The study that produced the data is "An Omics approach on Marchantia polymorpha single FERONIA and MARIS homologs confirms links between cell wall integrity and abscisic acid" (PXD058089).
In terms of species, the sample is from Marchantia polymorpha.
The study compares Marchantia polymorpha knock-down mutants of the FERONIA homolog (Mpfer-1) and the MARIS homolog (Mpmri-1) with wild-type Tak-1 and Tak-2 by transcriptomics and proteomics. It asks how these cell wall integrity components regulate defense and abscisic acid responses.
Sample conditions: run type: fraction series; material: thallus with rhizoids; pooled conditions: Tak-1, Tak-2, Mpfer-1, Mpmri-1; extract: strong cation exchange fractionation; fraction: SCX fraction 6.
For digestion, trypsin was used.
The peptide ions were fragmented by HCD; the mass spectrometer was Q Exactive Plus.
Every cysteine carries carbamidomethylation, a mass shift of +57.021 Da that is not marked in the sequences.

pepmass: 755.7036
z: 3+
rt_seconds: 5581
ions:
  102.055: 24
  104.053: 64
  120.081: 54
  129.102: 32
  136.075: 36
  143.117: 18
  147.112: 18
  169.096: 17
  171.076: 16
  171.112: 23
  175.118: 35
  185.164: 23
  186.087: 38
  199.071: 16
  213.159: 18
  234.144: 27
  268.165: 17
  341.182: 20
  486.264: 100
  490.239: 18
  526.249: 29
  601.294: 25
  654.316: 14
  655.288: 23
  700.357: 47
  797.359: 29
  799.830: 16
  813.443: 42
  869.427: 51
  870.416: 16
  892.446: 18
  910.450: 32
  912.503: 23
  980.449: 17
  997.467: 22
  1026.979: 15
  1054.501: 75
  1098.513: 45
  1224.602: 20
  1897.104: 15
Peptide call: LGPN[Deamidated]GVEEIMGLGQITEYESK, 0.90
Mods: deamidation on N4; Chemical formula: C98H157N23O36S; Theoretical neutral mass: 2264.0882 Da; Bond coverage: 12 of 20; Protein match: Malate dehydrogenase (AXG93_4905s1040, A0A176VHL4); Protein positions: 305-325; Species: Marchantia polymorpha; Observed mass: 2264.089 Da; Order taken from the database: L1-G2, N4-E8, G13-Q14, I15-T16, Y18-E19
Labelled peaks: 102.055 (immonium E) | 104.053 (immonium M) | 129.102 (y1-H2O) | 136.075 (immonium Y) | 143.117 (a2) | 147.112 (y1) | 171.112 (b2) | 186.087 (internal GQ) | 234.144 (y2) | 268.165 (b3) | 490.239 (y8-H2O++) | 526.249 (y4) | 655.288 (y5) | 797.359 (b8) | 869.427 (y7) | 892.446 (b9-H2O) | 910.450 (b9) | 980.449 (y8-NH3) | 1054.501 (y9) | 1098.513 (b11) | 1224.602 (y11)